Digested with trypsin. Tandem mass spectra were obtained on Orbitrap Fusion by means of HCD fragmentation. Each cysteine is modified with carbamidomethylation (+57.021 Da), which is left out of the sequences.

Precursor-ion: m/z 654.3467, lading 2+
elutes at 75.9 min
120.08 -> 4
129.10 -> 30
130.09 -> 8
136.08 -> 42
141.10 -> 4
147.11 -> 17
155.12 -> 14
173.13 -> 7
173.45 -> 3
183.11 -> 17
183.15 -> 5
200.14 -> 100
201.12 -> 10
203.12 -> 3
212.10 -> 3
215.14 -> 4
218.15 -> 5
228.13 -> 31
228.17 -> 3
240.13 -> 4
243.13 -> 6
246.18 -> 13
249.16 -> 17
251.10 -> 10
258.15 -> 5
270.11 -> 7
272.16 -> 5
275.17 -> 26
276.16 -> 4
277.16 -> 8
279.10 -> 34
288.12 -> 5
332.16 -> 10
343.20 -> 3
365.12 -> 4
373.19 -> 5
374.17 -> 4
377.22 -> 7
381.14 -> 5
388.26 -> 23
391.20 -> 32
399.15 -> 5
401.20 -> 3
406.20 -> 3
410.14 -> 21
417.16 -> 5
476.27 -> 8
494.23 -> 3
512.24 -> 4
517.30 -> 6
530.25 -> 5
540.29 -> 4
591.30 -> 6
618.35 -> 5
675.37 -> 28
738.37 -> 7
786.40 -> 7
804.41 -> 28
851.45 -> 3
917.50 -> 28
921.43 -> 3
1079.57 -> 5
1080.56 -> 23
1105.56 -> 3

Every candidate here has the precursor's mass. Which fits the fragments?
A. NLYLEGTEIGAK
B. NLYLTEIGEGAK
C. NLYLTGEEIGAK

It's A: NLYLEGTEIGAK. In terms of matched b and y ions, the counts are 12 for A, 8 for B and 10 for C.

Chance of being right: 0.99
Peak assignments: 200.14 is a2; 136.08 is imm Y; 391.20 is b3; 228.13 is b2; 129.10 is y1-H2O; 917.50 is y9; 804.41 is y8; 675.37 is y7; 275.17 is y3; 1080.56 is y10; 388.26 is y4; 147.11 is y1; 249.16 is internal-LY-CO; 201.12 is y2-NH3; 130.09 is y1-NH3; 277.16 is internal-LY; 786.40 is y8-H2O; 270.11 is internal-EGT-H2O; 243.13 is internal-LE; 517.30 is y5; 417.16 is internal-EGTE; 218.15 is y2; 288.12 is internal-EGT; 618.35 is y6; 373.19 is b3-H2O; 258.15 is y3-NH3; 374.17 is b3-NH3; 215.14 is internal-LE-CO; 401.20 is internal-LEGT; 406.20 is internal-YLE